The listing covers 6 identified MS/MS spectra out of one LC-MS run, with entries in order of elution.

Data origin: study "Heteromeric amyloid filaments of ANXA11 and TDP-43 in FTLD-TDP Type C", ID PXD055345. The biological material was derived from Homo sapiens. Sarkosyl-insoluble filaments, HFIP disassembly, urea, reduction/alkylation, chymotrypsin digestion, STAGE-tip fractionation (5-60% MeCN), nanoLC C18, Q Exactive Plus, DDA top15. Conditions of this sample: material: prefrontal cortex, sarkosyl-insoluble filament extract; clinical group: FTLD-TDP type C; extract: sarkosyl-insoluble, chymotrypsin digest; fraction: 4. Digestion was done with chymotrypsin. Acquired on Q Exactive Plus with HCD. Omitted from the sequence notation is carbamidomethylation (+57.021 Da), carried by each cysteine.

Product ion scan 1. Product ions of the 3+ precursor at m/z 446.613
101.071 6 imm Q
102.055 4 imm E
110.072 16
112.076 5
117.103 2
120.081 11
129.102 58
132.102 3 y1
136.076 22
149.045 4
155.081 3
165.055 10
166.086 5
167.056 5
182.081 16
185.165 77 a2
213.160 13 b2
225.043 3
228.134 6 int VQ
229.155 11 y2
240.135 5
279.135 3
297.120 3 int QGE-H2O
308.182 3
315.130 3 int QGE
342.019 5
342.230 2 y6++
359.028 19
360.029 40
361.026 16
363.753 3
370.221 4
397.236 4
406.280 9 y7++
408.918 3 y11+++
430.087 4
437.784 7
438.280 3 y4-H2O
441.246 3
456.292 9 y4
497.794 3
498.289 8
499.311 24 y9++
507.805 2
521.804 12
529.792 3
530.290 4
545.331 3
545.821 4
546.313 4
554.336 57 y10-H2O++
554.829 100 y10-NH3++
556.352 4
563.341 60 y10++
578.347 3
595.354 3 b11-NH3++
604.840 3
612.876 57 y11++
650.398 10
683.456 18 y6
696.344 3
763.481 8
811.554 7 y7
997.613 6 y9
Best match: LVQGEKKVRAPL [99%]
Cleavages seen: 8 of 11
Observed mass: 1336.817 Da

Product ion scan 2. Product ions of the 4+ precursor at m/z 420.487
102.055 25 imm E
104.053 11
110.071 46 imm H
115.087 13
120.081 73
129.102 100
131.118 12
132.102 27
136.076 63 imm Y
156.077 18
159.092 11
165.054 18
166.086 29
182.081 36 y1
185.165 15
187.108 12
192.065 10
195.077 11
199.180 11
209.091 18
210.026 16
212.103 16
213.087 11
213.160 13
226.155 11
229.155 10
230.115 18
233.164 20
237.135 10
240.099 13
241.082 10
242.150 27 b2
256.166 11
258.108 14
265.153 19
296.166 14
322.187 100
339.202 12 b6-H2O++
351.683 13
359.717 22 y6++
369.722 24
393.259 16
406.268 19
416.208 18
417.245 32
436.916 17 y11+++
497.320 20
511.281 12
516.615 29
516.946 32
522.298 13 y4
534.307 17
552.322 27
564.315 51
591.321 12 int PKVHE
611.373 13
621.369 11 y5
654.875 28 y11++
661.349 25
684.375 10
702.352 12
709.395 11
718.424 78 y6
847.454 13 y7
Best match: IQEPKVHEPVRIAY [99%]
Cleavages seen: 7 of 13
Observed mass: 1677.919 Da

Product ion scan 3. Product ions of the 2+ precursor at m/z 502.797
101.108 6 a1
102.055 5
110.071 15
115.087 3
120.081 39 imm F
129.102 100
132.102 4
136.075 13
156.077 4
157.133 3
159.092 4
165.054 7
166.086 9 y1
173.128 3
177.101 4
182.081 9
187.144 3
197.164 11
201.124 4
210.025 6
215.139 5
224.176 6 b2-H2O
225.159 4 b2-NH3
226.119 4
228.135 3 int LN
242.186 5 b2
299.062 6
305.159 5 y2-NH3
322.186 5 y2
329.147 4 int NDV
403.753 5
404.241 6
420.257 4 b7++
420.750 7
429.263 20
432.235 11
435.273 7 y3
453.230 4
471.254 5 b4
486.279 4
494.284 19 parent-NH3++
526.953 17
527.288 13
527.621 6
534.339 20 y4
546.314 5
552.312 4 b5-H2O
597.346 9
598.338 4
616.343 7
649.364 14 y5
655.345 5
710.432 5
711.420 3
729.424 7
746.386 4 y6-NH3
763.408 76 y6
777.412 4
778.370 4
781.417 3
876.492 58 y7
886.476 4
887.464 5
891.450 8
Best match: KLNDVIRF [99%]
Cleavages seen: 7 of 7
Observed mass: 1003.579 Da

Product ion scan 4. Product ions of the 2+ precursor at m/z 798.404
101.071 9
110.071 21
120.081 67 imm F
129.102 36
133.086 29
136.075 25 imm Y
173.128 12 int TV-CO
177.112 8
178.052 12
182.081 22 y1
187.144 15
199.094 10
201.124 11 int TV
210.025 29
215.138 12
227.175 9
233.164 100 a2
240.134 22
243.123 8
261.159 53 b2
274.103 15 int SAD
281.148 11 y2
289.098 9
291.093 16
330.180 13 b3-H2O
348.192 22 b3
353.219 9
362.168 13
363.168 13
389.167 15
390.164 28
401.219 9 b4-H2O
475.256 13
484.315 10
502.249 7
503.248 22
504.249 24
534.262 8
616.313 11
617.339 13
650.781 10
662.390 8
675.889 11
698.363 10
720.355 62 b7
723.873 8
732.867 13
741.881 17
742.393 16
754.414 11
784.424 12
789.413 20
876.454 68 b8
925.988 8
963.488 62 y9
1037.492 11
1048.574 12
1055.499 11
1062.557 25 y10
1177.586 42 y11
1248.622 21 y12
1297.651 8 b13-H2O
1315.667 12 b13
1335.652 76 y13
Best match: LFSADVSRPPGSTVY [99%]
Cleavages seen: 9 of 14
Observed mass: 1594.793 Da

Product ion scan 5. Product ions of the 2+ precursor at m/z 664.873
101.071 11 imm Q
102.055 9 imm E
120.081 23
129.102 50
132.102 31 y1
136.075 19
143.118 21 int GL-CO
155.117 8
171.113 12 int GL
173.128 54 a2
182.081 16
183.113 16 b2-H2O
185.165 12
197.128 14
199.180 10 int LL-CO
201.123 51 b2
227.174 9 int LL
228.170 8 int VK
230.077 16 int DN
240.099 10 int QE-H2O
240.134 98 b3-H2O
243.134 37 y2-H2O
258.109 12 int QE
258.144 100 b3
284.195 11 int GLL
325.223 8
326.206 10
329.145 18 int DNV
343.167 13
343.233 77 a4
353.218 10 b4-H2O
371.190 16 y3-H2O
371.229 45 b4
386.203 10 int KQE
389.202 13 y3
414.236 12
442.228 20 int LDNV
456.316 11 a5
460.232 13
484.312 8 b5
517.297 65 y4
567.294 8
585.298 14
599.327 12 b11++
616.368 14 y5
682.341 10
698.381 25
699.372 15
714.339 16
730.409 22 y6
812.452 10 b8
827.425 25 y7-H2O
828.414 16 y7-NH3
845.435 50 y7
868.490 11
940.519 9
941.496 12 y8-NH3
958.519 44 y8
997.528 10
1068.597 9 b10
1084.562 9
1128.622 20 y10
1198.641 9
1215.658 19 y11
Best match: LSGLLDNVKQEL [99%]
Cleavages seen: 11 of 11
Observed mass: 1327.731 Da

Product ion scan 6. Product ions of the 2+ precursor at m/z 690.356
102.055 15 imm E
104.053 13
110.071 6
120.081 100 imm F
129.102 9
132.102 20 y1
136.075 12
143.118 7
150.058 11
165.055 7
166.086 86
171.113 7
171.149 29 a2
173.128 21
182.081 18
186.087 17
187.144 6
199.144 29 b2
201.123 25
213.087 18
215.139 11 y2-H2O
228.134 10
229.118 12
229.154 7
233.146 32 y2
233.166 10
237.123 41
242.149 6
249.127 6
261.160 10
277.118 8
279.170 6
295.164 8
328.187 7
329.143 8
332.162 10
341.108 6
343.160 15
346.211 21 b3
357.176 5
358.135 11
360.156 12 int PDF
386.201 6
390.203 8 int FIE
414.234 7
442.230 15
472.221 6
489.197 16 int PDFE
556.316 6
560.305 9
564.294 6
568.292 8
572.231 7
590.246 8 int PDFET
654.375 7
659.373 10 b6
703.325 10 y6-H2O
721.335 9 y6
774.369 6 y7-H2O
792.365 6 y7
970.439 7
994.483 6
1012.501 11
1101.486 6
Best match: VVFIEAPDFETL [99%]
Cleavages seen: 6 of 11
Observed mass: 1378.697 Da